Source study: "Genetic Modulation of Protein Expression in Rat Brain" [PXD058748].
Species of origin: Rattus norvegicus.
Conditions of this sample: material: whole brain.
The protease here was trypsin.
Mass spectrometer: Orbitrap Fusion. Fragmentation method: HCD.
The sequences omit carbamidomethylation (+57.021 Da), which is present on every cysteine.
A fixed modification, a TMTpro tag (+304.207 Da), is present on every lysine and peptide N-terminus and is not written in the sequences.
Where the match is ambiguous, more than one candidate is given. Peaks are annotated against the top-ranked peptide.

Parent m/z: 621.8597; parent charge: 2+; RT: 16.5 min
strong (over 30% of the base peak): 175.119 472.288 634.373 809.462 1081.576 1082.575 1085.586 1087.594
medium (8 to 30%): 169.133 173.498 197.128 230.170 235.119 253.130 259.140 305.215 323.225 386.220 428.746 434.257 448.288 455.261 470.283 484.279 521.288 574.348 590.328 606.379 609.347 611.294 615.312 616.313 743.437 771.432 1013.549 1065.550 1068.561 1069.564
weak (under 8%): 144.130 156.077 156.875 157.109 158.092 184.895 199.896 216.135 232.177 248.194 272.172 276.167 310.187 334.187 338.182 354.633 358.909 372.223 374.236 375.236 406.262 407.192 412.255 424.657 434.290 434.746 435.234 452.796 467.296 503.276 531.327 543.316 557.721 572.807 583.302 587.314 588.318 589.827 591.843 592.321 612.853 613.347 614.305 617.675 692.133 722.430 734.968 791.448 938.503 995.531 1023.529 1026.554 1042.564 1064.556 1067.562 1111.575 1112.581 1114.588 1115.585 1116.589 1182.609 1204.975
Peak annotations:
| m/z | ion |
|---|---|
| 157.109 | y1-H2O |
| 158.092 | y1-NH3 |
| 175.119 | y1 |
| 259.140 | y2-NH3 |
| 276.167 | y2 |
| 305.215 | cleaved tag |
| 334.187 | internal-HPV |
| 338.182 | internal-SLH |
| 375.236 | y3 |
| 386.220 | b4 2+ |
| 406.262 | a1 |
| 434.257 | b1 |
| 434.746 | b5 2+ |
| 435.234 | internal-SLHP |
| 455.261 | y4-NH3 |
| 472.288 | y4 |
| 484.279 | b6 2+ |
| 503.276 | b2-H2O |
| 521.288 | b2 |
| 592.321 | y5-NH3 |
| 606.379 | a3 |
| 609.347 | y5 |
| 612.853 | p-H2O 2+ |
| 613.347 | p-NH3 2+ |
| 634.373 | b3 |
| 722.430 | y6 |
| 743.437 | a4 |
| 771.432 | b4 |
| 791.448 | y7-H2O |
| 809.462 | y7 |
Hits:
#1 ESLHPVTR, probability 99%
Mods: only the fixed ones; Theoretical neutral mass: 1241.7053 Da; Backbone bonds with an ion: 7 of 7; Stretches of unproven order: none